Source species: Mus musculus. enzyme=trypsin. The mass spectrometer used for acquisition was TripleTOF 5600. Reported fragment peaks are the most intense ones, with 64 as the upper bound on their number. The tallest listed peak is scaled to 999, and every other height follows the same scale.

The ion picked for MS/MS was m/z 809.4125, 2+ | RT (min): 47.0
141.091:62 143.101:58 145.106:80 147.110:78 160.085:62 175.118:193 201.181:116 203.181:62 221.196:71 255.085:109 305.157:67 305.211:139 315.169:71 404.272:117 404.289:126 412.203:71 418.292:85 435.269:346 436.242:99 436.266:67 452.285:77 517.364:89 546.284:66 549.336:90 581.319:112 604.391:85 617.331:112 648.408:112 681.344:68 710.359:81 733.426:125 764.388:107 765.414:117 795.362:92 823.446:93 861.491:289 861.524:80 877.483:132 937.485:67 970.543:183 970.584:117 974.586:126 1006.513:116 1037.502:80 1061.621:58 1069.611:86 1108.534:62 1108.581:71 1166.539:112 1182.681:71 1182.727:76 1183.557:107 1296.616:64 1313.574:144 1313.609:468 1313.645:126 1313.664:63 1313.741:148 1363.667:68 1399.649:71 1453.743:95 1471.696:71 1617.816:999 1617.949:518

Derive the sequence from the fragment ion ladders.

Precursor record: m/z 809.4125 | charge 2+ | neutral mass 1616.810 Da.

Take water plus a proton (19.018) as the start and read the y series from the C-terminus:
y1 175.118: +156.100 = R
y3 435.269: +260.151 = maybe F + L/I; order not shown
y5 681.344: +246.075 = maybe D + M; order not shown
y 1037.502: +356.158 = a gap of unknown composition
y 1166.539: +129.037 = E
The gap from the last y ion to the whole peptide (MH+) is 451.28, which corresponds to F with the terminal +304.21

b ladder as read from the N-terminus, with a proton (1.007) as the base:
b1 452.285: +451.278 = F with the terminal +304.21
b2 581.319: +129.034 = E
b3 710.359: +129.040 = E
b4 823.446: +113.087 = L/I
b5 937.485: +114.039 = N
b7 1183.557: +246.072 = maybe D + M; order not shown
From the final b ion to the full peptide (MH+, water subtracted): 416.25 = a gap of unknown composition

These steps get as far as (+304.21)-FEELN(246.072 Da)(260.151 Da)R, leaving the gaps open. Leu and Ile weigh the same, so both are written L.

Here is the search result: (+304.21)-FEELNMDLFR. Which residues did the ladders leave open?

246.072 = MD (calculated 246.067)
260.151 = LF (calculated 260.152)
Total: 1616.818 Da calculated, 1616.810 Da from the precursor.

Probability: 0.99
Peak annotations:
175.118 y1+
305.157 y2-NH3+
305.211 tag ion
435.269 y3+
452.285 b1+
581.319 b2+
681.344 y5+
710.359 b3+
823.446 b4+
937.485 b5+
1037.502 y8+
1166.539 y9+
1183.557 b7+
1296.616 b8+
1617.816 prec+